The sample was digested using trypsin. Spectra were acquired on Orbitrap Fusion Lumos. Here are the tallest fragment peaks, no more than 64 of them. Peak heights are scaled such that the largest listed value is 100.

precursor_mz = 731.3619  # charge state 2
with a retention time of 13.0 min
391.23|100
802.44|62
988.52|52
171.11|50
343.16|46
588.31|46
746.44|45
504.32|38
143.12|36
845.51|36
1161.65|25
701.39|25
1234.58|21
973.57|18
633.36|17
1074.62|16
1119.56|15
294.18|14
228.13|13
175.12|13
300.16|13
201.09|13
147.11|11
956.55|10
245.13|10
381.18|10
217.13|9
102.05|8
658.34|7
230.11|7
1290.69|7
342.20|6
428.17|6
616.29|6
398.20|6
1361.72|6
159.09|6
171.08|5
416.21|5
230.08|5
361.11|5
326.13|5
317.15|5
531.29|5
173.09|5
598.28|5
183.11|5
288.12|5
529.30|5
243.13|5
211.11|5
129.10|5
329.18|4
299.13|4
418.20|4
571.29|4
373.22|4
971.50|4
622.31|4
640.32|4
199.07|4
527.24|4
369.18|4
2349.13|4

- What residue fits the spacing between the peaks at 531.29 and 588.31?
  Between the peaks lies a gap of 57.02, matching glycine (G), for which the residue mass is 57.02.

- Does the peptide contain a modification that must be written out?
  Nope.

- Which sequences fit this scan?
  1. LNDMWTIGLQDR 0.99

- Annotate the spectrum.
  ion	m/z
immonium W	159.09
y1+	175.12
b2-NH3+	211.11
b2+	228.13
b3-NH3+	326.13
b3+	343.16
int. NDM	361.11
y3+	418.20
y4+	531.29
y5+	588.31
y6+	701.39
y7+	802.44
y8-NH3+	971.50
y8+	988.52
y9+	1119.56
y10+	1234.58
Probable second peptide in the scan: VAESTQVLELPFK (2+), giving y1+ 147.11, b2+ 171.11, y2+ 294.18, b3+ 300.16, y3+ 391.23, y4+ 504.32, y5+ 633.36, y6+ 746.44, y7+ 845.51, y8+ 973.57, y9+ 1074.62, y10+ 1161.65, y11+ 1290.69, y12+ 1361.72